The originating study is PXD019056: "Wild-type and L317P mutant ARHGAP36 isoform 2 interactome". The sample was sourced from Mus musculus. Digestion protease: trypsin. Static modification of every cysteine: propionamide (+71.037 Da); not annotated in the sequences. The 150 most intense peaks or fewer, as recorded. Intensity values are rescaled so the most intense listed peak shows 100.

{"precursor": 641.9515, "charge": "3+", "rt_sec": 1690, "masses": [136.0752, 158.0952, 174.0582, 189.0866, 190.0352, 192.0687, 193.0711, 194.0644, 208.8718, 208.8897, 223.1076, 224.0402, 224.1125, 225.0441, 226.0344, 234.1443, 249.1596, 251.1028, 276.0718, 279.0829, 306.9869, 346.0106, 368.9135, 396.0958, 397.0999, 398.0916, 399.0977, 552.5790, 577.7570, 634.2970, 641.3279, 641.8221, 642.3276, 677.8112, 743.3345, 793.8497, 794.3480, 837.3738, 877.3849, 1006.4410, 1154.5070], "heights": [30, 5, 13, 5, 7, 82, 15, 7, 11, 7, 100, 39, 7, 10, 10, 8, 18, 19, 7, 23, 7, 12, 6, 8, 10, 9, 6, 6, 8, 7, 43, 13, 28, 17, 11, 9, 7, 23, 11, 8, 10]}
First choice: SYSTMSITDCRETGSSK (0.90)
PTMs: only the fixed ones
Elemental formula: C76H126N22O32S2
Calculated monoisotopic mass: 1922.8350 Da
Error: -1.2 ppm
Explained intensity: 36%
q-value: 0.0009
Peptide ends: one end was not made by the enzyme
Stretches of unproven order: S1-Y2, S3-T4, T8-S15, S16-K17
Matched peaks: immonium Y (136.0752); ST internal (189.0866); a(2) (223.1076); a(2)+i (224.1125); y(2) (234.1443); b(2) (251.1028); y(10)^2 (577.7570); y(11)^2 (634.2970); y(12)^2 (677.8112); y(13)^2 (743.3345); y(15)^2 (837.3738); y(10) (1154.5070)